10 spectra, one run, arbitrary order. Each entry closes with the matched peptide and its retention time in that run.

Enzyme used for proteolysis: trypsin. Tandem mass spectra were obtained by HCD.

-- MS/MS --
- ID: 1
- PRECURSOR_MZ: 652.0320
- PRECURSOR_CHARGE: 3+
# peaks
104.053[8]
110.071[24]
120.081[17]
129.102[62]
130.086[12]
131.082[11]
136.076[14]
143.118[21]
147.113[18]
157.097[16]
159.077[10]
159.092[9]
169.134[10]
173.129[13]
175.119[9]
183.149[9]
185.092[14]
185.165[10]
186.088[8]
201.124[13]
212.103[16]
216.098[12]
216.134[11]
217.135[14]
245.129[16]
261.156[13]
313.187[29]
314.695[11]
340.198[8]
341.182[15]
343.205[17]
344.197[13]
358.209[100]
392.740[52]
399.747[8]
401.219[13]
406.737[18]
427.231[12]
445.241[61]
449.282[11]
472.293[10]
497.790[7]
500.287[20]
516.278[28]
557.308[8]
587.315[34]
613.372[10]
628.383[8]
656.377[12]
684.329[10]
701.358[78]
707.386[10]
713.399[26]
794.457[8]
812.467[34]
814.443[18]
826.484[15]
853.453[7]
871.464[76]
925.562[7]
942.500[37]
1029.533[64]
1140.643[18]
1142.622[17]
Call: PSKPFVGVLSAGINAASPNK, near certain, 99%
Interpreted peaks: y1 = 147.113; y2 = 261.156; y2^2 = 131.082; y3 = 358.209; y4 = 445.241; y5 = 516.278; y6 = 587.315; y7 = 701.358; y8 = 814.443; y9 = 871.464; y10 = 942.500; y11 = 1029.533; y12 = 1142.622; b2 = 185.092; b3 = 313.187; b3^2 = 157.097; b5 = 557.308; b6 = 656.377; b7 = 713.399; b8 = 812.467; b8^2 = 406.737; b12 = 1140.643; y1-H2O = 129.102; y1-NH3 = 130.086; y3-H2O = 340.198; y3-NH3 = 341.182; y4-H2O = 427.231; y7-NH3 = 684.329; y9-H2O = 853.453; b8-H2O = 794.457; b10-H2O^2 = 497.790; a6 = 628.383; int(SA) = 159.077; int(LS-CO) = 173.129; int(NA) = 186.088; int(LS) = 201.124; int(PN) = 212.103; int(SAG) = 216.098; int(SK) = 216.134; int(PF-CO) = 217.135; int(PF) = 245.129; int(PFV) = 344.197; int(PFVG) = 401.219; int(KPFV) = 472.293; int(PFVGV) = 500.287; int(PFVGVL) = 613.372; imm(F) = 120.081
Eluted at 43.8 min

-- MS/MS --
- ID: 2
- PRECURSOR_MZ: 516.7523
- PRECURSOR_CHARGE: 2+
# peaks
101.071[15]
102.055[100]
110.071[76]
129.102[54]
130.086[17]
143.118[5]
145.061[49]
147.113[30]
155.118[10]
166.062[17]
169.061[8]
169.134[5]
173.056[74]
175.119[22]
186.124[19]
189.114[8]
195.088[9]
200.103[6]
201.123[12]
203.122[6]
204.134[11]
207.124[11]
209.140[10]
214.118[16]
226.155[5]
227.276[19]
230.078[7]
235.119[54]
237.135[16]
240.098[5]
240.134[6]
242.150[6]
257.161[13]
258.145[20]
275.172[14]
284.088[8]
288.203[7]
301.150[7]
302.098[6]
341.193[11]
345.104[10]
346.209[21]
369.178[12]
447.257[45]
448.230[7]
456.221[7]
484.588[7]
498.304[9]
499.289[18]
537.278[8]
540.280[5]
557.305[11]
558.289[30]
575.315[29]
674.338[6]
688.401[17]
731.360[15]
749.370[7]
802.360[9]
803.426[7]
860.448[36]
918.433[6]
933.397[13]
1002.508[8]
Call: [Carbamyl]-EGDIQTAQK, very likely, 90%
Interpreted peaks: y1 = 147.113; y2 = 275.172; y3 = 346.209; y4 = 447.257; y5 = 575.315; y6 = 688.401; y7 = 803.426; y8 = 860.448; b1 = 173.056; b2 = 230.078; b3 = 345.104; y1-H2O = 129.102; y1-NH3 = 130.086; y2-H2O = 257.161; y2-NH3 = 258.145; y5-H2O = 557.305; y5-NH3 = 558.289; a1 = 145.061; int(QTA) = 301.150; imm(Q) = 101.071; imm(E) = 102.055
Eluted at 11.1 min

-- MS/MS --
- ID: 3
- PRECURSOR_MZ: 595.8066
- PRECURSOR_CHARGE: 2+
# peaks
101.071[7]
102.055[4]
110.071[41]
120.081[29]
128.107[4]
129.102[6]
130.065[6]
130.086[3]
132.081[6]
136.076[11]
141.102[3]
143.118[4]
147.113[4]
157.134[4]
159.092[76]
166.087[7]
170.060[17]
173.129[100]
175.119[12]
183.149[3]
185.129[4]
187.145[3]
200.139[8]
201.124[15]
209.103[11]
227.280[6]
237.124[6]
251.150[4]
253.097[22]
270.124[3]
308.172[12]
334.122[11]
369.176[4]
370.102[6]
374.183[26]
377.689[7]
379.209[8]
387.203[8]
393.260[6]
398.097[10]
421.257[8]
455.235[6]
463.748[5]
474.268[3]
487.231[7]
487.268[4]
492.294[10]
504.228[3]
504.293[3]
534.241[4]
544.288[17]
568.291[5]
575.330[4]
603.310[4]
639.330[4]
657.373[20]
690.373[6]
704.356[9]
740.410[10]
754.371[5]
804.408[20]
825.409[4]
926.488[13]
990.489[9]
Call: SIWM[Oxidation]IGLHAF, near certain, 99%
Interpreted peaks: y1 = 166.087; y2 = 237.124; y3 = 374.183; y4 = 487.268; y5 = 544.288; y6 = 657.373; y7 = 804.408; y8 = 990.489; b2 = 201.124; b3 = 387.203; b4 = 534.241; y7-CH4SO = 740.410; y8-CH4SO = 926.488; a2 = 173.129; int(HA) = 209.103; int(LH) = 251.150; int(GLH) = 308.172; int(WM[Oxidation]) = 334.122; int(GLHA) = 379.209; int(IGLH) = 421.257; int(WM[Oxidation]IG) = 504.228; imm(H) = 110.071; imm(F) = 120.081; imm(W) = 159.092
Eluted at 66.9 min

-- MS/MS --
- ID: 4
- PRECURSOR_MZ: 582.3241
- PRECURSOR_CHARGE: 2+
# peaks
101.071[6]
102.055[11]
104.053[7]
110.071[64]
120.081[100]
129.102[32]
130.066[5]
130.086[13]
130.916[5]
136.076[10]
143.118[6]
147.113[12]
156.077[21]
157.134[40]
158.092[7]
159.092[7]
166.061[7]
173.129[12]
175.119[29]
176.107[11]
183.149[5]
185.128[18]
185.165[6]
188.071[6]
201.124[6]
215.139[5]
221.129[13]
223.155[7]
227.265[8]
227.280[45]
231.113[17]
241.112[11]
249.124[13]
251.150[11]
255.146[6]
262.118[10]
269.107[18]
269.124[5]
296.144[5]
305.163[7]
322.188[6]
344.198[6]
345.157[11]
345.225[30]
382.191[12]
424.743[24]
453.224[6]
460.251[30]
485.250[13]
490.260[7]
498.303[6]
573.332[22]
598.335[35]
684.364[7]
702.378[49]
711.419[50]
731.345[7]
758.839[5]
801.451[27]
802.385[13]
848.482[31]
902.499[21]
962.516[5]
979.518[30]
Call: AIMHLLYFR, near certain, 99%
Interpreted peaks: y1 = 175.119; y2 = 322.188; y3 = 485.250; y4 = 598.335; y5 = 711.419; y6 = 848.482; y6^2 = 424.743; y7 = 979.518; y7^2 = 490.260; b2 = 185.128; b4 = 453.224; y1-NH3 = 158.092; y2-NH3 = 305.163; a2 = 157.134; int(HL-CO) = 223.155; int(MH-CO) = 241.112; int(HL) = 251.150; int(MH) = 269.107; int(IMH) = 382.191; imm(M) = 104.053; imm(H) = 110.071; imm(F) = 120.081; imm(Y) = 136.076
Eluted at 44.6 min

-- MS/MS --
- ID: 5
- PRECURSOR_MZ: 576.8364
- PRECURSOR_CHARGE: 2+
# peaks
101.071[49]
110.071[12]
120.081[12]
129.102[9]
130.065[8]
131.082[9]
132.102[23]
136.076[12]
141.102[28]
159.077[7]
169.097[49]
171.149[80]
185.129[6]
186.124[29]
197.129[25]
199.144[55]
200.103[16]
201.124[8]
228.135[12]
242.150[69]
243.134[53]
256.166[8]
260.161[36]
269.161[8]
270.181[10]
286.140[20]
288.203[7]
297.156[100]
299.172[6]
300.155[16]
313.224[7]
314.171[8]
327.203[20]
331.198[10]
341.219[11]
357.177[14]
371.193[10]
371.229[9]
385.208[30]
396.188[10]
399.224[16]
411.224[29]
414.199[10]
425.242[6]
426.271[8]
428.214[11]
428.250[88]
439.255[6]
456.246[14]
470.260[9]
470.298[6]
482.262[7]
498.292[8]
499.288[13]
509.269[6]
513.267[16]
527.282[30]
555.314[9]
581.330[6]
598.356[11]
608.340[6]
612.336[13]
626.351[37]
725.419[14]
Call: VVADIAGVPAQI, near certain, 98%
Interpreted peaks: y1 = 132.102; y2 = 260.161; y3 = 331.198; y4 = 428.250; b2 = 199.144; b3 = 270.181; b4 = 385.208; b5 = 498.292; b7 = 626.351; b8 = 725.419; y2-H2O = 242.150; y2-NH3 = 243.134; y3-NH3 = 314.171; y4-NH3 = 411.224; b7-H2O = 608.340; a2 = 171.149; a5 = 470.298; a7 = 598.356; int(AGV) = 228.135; int(VAD) = 286.140; int(PAQ) = 297.156; int(ADI) = 300.155; int(IAGV) = 341.219; int(DIAG) = 357.177; int(ADIA) = 371.193; int(VADI) = 399.224; imm(Q) = 101.071
Eluted at 56.8 min

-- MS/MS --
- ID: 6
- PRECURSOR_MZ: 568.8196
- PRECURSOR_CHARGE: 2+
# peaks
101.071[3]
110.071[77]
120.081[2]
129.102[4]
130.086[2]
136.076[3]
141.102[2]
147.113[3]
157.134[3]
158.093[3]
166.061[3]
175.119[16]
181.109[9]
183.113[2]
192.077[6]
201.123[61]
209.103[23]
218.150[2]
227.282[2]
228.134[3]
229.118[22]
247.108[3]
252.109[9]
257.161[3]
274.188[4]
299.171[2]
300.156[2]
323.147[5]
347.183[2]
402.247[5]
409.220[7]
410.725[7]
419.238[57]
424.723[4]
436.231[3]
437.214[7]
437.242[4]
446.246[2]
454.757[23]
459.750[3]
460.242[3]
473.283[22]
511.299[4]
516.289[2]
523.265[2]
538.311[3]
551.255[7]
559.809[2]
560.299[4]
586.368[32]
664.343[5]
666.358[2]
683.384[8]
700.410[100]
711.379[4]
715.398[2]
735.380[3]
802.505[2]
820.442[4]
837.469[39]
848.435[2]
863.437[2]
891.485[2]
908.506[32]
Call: DIAHNLAQVR, very likely, 90%
Interpreted peaks: y1 = 175.119; y2 = 274.188; y3 = 402.247; y4 = 473.283; y5 = 586.368; y6 = 700.410; y7 = 837.469; y7^2 = 419.238; y8 = 908.506; y8^2 = 454.757; y9^2 = 511.299; b2 = 229.118; b3 = 300.156; b4 = 437.214; b5 = 551.255; b6 = 664.343; b7 = 735.380; b8 = 863.437; y1-NH3 = 158.093; y2-NH3 = 257.161; y6-NH3 = 683.384; y7-NH3 = 820.442; y7-NH3^2 = 410.725; y8-NH3 = 891.485; y8-NH3^2 = 446.246; a2 = 201.123; a4 = 409.220; a5 = 523.265; prec-H2O^2 = 559.809; prec-NH3^2 = 560.299; int(AH-CO) = 181.109; int(AH) = 209.103; int(NL) = 228.134; int(HN) = 252.109; int(NLA) = 299.171; int(AHN) = 323.147; int(IAHN) = 436.231; imm(Q) = 101.071; imm(H) = 110.071
Eluted at 24.5 min

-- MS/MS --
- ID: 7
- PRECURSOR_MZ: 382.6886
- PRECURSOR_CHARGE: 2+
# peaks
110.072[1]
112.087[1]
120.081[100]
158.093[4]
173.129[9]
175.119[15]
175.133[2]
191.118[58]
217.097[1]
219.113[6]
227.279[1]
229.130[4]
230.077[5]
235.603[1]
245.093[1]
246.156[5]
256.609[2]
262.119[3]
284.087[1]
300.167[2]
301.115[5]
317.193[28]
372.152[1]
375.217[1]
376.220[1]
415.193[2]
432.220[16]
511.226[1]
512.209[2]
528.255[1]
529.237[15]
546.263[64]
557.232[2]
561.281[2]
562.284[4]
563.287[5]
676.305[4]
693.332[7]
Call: AFNDAAR, near certain, 99%
Interpreted peaks: y1 = 175.119; y2 = 246.156; y3 = 317.193; y4 = 432.220; y5 = 546.263; y6 = 693.332; b2 = 219.113; y1-NH3 = 158.093; y2-NH3 = 229.130; y3-NH3 = 300.167; y4-NH3 = 415.193; y5-H2O = 528.255; y5-NH3 = 529.237; y6-NH3 = 676.305; a2 = 191.118; int(ND) = 230.077; int(FN) = 262.119; int(NDA) = 301.115; int(NDAA) = 372.152; imm(R-NH3) = 112.087; imm(F) = 120.081
Eluted at 5.2 min

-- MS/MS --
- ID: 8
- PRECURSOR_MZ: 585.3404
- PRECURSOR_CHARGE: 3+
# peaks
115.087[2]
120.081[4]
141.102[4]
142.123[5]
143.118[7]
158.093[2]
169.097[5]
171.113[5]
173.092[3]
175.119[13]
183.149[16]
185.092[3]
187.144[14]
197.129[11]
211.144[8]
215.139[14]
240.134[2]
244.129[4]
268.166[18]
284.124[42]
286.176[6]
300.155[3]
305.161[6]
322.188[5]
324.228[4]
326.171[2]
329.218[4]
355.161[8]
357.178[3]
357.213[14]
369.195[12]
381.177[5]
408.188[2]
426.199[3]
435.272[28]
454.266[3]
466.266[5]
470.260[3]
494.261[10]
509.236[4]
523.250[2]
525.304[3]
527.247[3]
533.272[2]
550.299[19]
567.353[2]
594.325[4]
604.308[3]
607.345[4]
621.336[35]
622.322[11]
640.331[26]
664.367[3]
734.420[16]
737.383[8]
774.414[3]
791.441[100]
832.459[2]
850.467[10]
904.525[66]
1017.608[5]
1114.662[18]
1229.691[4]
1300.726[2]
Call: ITAAPADPILGLADLFR, very likely, 90%
Interpreted peaks: y1 = 175.119; y2 = 322.188; y3 = 435.272; y4 = 550.299; y5 = 621.336; y6 = 734.420; y7 = 791.441; y8 = 904.525; y9 = 1017.608; y10 = 1114.662; y11 = 1229.691; y12 = 1300.726; b2 = 215.139; b3 = 286.176; b4 = 357.213; b5 = 454.266; b6 = 525.304; b7 = 640.331; b8 = 737.383; b9 = 850.467; y1-NH3 = 158.093; y2-NH3 = 305.161; y4-NH3 = 533.272; y5-NH3 = 604.308; y7-NH3 = 774.414; b2-H2O = 197.129; b3-H2O = 268.166; b7-H2O = 622.322; b9-H2O = 832.459; a2 = 187.144; a4 = 329.218; int(AP-CO) = 141.102; int(LG-CO) = 143.118; int(AP) = 169.097; int(LG) = 171.113; int(TA) = 173.092; int(PI-CO) = 183.149; int(PI) = 211.144; int(AAP) = 240.134; int(TAA) = 244.129; int(PAD) = 284.124; int(LAD) = 300.155; int(PIL) = 324.228; int(DPI) = 326.171; int(APAD) = 355.161; int(GLAD) = 357.178; int(PADP) = 381.177; int(PADPI) = 494.261; int(PADPIL) = 607.345; imm(F) = 120.081
Eluted at 85.6 min

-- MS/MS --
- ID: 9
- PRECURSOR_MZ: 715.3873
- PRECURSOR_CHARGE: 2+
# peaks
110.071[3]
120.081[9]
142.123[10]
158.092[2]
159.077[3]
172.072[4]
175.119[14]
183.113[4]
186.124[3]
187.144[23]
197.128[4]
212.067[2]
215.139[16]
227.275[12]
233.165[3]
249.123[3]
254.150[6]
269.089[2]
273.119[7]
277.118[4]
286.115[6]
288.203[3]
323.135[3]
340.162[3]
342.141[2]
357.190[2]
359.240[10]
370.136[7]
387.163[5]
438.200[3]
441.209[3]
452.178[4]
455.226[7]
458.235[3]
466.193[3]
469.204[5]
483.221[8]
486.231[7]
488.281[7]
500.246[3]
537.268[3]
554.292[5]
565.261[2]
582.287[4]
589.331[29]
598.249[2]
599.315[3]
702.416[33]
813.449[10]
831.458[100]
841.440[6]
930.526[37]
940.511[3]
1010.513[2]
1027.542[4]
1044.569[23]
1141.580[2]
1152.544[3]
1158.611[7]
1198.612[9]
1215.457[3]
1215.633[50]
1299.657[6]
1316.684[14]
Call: ITGNNVEITEALR, near certain, 99%
Interpreted peaks: y1 = 175.119; y2 = 288.203; y3 = 359.240; y4 = 488.281; y5 = 589.331; y6 = 702.416; y7 = 831.458; y8 = 930.526; y9 = 1044.569; y10 = 1158.611; y11 = 1215.633; y12 = 1316.684; b2 = 215.139; b5 = 500.246; b6 = 599.315; b8 = 841.440; y1-NH3 = 158.092; y7-H2O = 813.449; y9-NH3 = 1027.542; y10-NH3 = 1141.580; y11-NH3 = 1198.612; y12-NH3 = 1299.657; b2-H2O = 197.128; b3-H2O = 254.150; b5-NH3 = 483.221; b6-NH3 = 582.287; a2 = 187.144; int(TG) = 159.077; int(GN) = 172.072; int(TGN) = 273.119; int(GNN) = 286.115; int(TGNN) = 387.163
Eluted at 34.1 min

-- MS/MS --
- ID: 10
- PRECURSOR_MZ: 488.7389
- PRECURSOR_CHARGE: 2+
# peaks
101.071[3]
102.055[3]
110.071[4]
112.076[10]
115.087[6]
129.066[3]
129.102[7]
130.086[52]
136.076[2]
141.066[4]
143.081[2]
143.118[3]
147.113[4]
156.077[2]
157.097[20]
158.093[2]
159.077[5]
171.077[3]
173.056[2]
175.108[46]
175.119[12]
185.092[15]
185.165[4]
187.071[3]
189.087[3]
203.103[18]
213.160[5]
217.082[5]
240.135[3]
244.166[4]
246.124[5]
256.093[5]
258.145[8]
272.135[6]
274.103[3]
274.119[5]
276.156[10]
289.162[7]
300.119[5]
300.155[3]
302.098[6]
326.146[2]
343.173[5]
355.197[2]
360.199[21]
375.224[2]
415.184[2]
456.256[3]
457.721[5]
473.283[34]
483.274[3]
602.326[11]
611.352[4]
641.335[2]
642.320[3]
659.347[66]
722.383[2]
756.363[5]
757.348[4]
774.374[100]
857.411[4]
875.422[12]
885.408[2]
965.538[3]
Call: TTDGELANR, near certain, 99%
Interpreted peaks: y1 = 175.119; y2 = 289.162; y3 = 360.199; y4 = 473.283; y5 = 602.326; y6 = 659.347; y7 = 774.374; y8 = 875.422; b2 = 203.103; y1-NH3 = 158.093; y2-NH3 = 272.135; y3-NH3 = 343.173; y4-NH3 = 456.256; y6-H2O = 641.335; y6-NH3 = 642.320; y7-H2O = 756.363; y7-NH3 = 757.348; y8-H2O = 857.411; b2-H2O = 185.092; b3-H2O = 300.119; a2 = 175.108; int(GE-CO) = 159.077; int(DG) = 173.056; int(GE) = 187.071; int(TD-CO) = 189.087; int(TD) = 217.082; int(TDG-H2O) = 256.093; int(TDG) = 274.103; int(GEL) = 300.155; int(DGE) = 302.098; int(DGEL) = 415.184; imm(E) = 102.055
Eluted at 5.7 min